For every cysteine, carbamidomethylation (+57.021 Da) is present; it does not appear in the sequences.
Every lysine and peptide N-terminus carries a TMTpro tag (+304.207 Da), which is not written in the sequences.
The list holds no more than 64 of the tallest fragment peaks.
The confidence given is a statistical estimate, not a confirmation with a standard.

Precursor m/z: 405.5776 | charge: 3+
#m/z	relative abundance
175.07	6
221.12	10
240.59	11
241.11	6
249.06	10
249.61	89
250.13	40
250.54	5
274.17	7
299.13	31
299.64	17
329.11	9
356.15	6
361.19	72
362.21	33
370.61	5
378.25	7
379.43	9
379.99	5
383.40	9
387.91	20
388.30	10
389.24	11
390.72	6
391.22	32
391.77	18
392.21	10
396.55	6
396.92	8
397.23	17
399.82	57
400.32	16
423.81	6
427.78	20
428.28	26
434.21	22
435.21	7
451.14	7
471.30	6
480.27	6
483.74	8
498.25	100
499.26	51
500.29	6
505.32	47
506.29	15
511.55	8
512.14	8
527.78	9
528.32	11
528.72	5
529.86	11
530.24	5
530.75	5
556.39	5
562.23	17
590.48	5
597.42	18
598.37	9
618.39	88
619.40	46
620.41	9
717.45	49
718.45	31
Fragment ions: {"175.07": "y1", "249.61": "y4^2", "274.17": "y2", "299.13": "y5^2", "361.19": "y3", "391.22": "y7^2", "399.82": "prec-H2O^3", "427.78": "b5^2", "434.21": "b1", "435.21": "b1+i", "471.30": "b6^2", "480.27": "y4-H2O", "498.25": "y4", "505.32": "b2", "506.29": "b2+i", "590.48": "a3", "597.42": "y5", "598.37": "y5+i", "618.39": "b3", "619.40": "b3+i", "717.45": "b4"}
Top candidate: EALVHSVR (0.99)
PTMs: only the fixed ones
Matched intensity: 58%
Backbone bonds with an ion: 7 of 7
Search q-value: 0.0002
Protein: N-acetyltransferase domain-containing protein (KY5_0299c, A0A291Q1D5)
Location: 118-125
Protein's organism: Streptomyces formicae
Neutral mass: 1213.711 Da

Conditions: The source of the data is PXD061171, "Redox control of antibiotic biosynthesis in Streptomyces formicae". Species sampled: Streptomyces formicae. The peptides result from digestion with trypsin. Acquisition details: instrument Orbitrap Eclipse, fragmentation CID. Fragment m/z values are accurate only to about 0.5.